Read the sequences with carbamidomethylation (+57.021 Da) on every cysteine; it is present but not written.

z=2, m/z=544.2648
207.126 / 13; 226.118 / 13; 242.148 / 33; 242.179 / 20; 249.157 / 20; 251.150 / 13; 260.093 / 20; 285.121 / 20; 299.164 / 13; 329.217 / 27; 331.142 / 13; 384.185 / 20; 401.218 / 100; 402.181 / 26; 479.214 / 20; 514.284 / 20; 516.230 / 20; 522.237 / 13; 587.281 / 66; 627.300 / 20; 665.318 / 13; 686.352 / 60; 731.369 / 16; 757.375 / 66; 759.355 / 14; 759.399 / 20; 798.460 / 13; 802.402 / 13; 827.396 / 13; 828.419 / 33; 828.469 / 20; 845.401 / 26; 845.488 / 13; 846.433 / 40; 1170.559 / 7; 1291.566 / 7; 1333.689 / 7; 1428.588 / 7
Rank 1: AGMAAVADPER (99%)
Modifications: none
Calculated mass: 1086.5128 Da
Precursor mass error: +2.1 ppm
Intensity explained: 47%
Bonds covered: 5 of 10
Observed mass: 1086.515 Da
Residues the ladder does not order: A1-M3, A7-D8, P9-R11
Fragment matches:
242.148 internal AAV
331.142 b4
384.185 y3-NH3
401.218 y3
402.181 b5
587.281 y5
686.352 y6
757.375 y7
828.419 y8

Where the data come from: Organism: Oncorhynchus mykiss. Recorded for this sample: material: posterior intestinal mucosa; treatment: Yersinia ruckeri biotype 2 (A7959-11) bath exposure; time: 3 days post exposure; extract: FASP tryptic digest. Cleavage enzyme: trypsin. Acquisition was done on TripleTOF 5600.